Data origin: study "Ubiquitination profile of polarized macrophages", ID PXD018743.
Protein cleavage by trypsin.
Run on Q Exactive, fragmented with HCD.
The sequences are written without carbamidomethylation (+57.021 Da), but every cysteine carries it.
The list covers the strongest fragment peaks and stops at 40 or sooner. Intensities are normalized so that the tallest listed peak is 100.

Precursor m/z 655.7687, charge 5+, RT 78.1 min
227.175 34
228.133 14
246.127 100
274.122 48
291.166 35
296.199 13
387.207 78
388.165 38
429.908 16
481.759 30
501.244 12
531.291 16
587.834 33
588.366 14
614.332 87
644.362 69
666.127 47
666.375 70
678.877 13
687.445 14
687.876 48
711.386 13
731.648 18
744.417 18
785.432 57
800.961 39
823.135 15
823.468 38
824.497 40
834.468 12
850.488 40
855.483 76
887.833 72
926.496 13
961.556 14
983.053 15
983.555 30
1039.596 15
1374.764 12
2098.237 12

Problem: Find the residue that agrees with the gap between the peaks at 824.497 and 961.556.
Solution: The separation is 137.059, consistent with histidine (H) at residue mass 137.059.

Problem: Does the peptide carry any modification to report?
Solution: Nope.

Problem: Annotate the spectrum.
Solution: 291.166 is y3 +GSK | 588.366 is y6 +ALI | 687.445 is y7 +V | 824.497 is y8 +H | 961.556 is y9 +H | 644.362 is y12++ +PTQ | 429.908 is y12+++ | 687.876 is y13++ +S | 744.417 is y14++ +L | 800.961 is y15++ +L | 850.488 is y16++ +V | 983.053 is y18++ +HQ | 1039.596 is y19++ +I | 785.432 is y21+++ +FE | 823.135 is y22+++ +L | 855.483 is y23+++ +P | 887.833 is y24+++ +P | 227.175 is b2 +LL | 387.207 is b3 +C | 614.332 is b5 +IN | 711.386 is b6 +P | 678.877 is y13-H2O++ | 228.133 is internal-IN | 246.127 is internal-LC-CO | 274.122 is internal-LC | 388.165 is internal-CIN | 501.244 is internal-LCIN | 823.468 is y22+++ M+1 | 983.555 is y18++ M+1

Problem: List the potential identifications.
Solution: LLCINPPLFEIHQVLLSPTQHHVALIGSK
P(correct): 99%

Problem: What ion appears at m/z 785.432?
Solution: m/z 785.432 is due to y21+++, that is, the last 21 residues (FEIHQVLLSPTQHHVALIGSK), charge 3+.